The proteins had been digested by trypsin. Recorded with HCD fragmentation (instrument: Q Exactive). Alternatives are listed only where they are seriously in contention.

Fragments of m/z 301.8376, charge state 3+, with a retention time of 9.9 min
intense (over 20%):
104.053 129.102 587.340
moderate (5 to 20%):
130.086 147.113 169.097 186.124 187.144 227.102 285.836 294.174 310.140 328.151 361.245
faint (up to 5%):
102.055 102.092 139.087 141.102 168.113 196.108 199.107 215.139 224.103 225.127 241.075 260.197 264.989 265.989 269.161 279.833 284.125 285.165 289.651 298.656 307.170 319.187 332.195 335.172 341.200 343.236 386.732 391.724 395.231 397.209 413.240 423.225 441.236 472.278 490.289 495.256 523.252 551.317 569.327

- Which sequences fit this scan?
  1. MGKPETIK | firm, 99%

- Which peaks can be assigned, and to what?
  y1-H2O: 129.102
y5: 587.340
imm. M: 104.053
y1: 147.113
internal-PET: 328.151
y1-NH3: 130.086
y3: 361.245
y5^2+: 294.174
internal-PET-H2O: 310.140
y2: 260.197
internal-PETI: 441.236
y7^2+: 386.732
y4-H2O: 472.278
y5-H2O: 569.327
y4: 490.289
y5-H2O^2+: 285.165
y3-H2O: 343.236
imm. E: 102.055

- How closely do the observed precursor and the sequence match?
  A theoretical m/z of 301.8371 puts the error at +1.6 ppm.

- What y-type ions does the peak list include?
  y1, y2, y3, y4, y5 and y7.